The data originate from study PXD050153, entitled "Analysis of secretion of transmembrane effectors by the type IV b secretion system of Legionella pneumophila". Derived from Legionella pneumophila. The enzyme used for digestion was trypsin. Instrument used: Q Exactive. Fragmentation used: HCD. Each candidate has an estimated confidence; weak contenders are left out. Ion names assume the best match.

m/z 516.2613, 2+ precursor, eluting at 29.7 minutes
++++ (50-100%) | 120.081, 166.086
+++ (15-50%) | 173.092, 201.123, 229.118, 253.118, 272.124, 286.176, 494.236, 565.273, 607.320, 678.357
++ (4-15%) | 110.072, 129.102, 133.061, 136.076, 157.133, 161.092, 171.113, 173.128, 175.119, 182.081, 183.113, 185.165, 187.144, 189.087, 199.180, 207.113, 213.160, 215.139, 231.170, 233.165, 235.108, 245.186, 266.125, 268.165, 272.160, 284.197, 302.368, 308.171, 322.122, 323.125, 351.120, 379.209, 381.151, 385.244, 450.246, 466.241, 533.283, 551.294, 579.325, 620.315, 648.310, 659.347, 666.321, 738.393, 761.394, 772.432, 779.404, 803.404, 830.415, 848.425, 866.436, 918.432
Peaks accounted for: y1 at 166.086, y2 at 253.118, y8 at 803.404, y9 at 918.432, b2 at 229.118, b5 at 494.236, b6 at 607.320, b7 at 678.357, b8 at 779.404, b9 at 866.436, y2-H2O at 235.108, b8-H2O at 761.394, b9-H2O at 848.425, a2 at 201.123, a3 at 272.160, a5 at 466.241, a6 at 579.325, internal TS-CO at 161.092, internal AT at 173.092, internal TS at 189.087, internal AGH at 266.125, internal LAT-H2O at 268.165, internal LAT at 286.176, internal GHL at 308.171, internal AGHL at 379.209, internal DAGH at 381.151, immonium H at 110.072, immonium F at 120.081
Peptide matches:
#1 LDAGHLATSF, probability 99%
Formula: C46H70N12O15 | Calculated monoisotopic mass: 1030.5084 Da | Intensity explained: 65% | Cleavages seen: 7 of 9 | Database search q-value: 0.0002 | Precursor neutral mass: 1030.508 Da | Termini: one end was not made by the enzyme